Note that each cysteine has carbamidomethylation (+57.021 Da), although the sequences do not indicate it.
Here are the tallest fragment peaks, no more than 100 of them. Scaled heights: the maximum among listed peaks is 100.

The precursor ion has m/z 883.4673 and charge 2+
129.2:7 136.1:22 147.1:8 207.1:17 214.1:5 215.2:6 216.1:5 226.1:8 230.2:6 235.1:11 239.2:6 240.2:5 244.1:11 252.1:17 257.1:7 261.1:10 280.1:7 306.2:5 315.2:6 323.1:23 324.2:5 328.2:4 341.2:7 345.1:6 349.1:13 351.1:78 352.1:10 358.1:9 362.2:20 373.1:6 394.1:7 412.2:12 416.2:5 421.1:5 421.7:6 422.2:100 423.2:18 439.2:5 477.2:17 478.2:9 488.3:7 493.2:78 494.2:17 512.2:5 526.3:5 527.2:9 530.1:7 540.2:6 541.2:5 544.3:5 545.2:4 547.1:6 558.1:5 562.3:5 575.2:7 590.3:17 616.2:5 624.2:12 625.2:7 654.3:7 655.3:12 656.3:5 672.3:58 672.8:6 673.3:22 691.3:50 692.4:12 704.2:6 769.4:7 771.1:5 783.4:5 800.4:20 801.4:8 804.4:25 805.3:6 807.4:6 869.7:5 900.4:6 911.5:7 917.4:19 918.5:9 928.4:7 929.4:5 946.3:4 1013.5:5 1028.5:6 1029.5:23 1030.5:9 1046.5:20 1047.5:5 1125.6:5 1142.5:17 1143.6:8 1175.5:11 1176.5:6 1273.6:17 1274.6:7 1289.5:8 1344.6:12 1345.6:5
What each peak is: y1 +K (147.1), y2 +N (261.1), y4 +NI (488.3), y5 +S (575.2), y6 +P (672.3), y7 +K (800.4), y8 +Q (928.4), y9 +T (1029.5), y10 +L (1142.5), y11 +M (1273.6), y12 +A (1344.6), y12++ (672.8), b3 +[-17.0265]-QPA (280.1), b4 +A (351.1), b5 +A (422.2), b6 +A (493.2), b7 +M (624.2), y2-NH3 (244.1), y6-H2O (654.3), y6-NH3 (655.3), y7-NH3 (783.4), y8-NH3 (911.5), y10-NH3 (1125.6), a3 (252.1), a4 (323.1), a5 (394.1), b4 isotope (352.1), b5 isotope (423.2), b6 isotope (494.2), y6-NH3 isotope (656.3), y7 isotope (801.4), y8 isotope (929.4), y9 isotope (1030.5), y10 isotope (1143.6), y11 isotope (1274.6), y12 isotope (1345.6)
Possible peptides: {"[-17.0265]-QPAAAAMLTQKPSNINK": 0.99}
Modifications: cyclisation to pyroglutamate on the N-terminus
Monoisotopic mass: 1764.9193 Da
Protein: Uncharacterized protein (Tery_4593, Q10W05)
Taxon: Trichodesmium erythraeum

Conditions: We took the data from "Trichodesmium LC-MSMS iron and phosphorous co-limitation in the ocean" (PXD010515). In terms of species, the sample is from Trichodesmium erythraeum IMS101. Sample conditions: strain: IMS101. The digestion used trypsin. Spectra were acquired on Orbitrap Fusion. Fragment masses are of low resolution, good to about 0.5 m/z.